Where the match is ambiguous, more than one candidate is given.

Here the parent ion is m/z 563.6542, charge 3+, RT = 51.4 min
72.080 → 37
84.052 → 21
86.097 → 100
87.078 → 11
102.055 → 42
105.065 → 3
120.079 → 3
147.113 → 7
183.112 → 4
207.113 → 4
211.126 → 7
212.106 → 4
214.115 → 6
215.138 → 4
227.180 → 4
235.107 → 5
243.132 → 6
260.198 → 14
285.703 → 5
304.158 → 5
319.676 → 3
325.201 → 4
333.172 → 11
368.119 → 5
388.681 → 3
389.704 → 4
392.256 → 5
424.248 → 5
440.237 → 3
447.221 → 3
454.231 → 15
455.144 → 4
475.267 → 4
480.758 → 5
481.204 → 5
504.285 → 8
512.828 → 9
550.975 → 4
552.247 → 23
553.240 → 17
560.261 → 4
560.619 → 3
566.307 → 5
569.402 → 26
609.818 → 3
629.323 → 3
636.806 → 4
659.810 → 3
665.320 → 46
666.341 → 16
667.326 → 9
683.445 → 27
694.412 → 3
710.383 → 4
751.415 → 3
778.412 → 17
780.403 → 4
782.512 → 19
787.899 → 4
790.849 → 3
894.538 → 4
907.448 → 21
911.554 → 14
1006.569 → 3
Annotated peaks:
mz,ion
72.08,immonium V
86.10,immonium L/I
102.06,immonium E
147.11,y_1
215.14,LE-CO internal
243.13,LE internal
260.20,y_2
333.17,b_6(2+)
368.12,b_3
389.70,b_7(2+)
454.23,b_8(2+)
481.20,b_4
512.83,y_9(2+)
552.25,b_5
569.40,y_5
665.32,b_6
683.45,y_6
778.41,b_7
782.51,y_7
894.54,y_8-NH3
907.45,b_8
911.55,y_8
ID: DHDLALLEVNPLVIK (99%)
Mods: none; Molecular formula: C77H129N19O23; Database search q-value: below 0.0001; Protein match: Succinate--CoA ligase [ADP-forming] subunit beta (sucC, Q88FB2); Organism: Pseudomonas putida; Neutral mass: 1687.941 Da; Stretches of unproven order: D1-D3, P11-V13

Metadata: Sampled organism(s): Pseudomonas putida KT2440. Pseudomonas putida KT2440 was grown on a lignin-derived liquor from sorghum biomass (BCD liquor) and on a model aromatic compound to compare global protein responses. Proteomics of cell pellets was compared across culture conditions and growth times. Recorded for this sample: strain: KT2440; material: cell pellet; time: 10 hours. For digestion, trypsin was used. MS used: 6550 iFunnel Q-TOF LC/MS.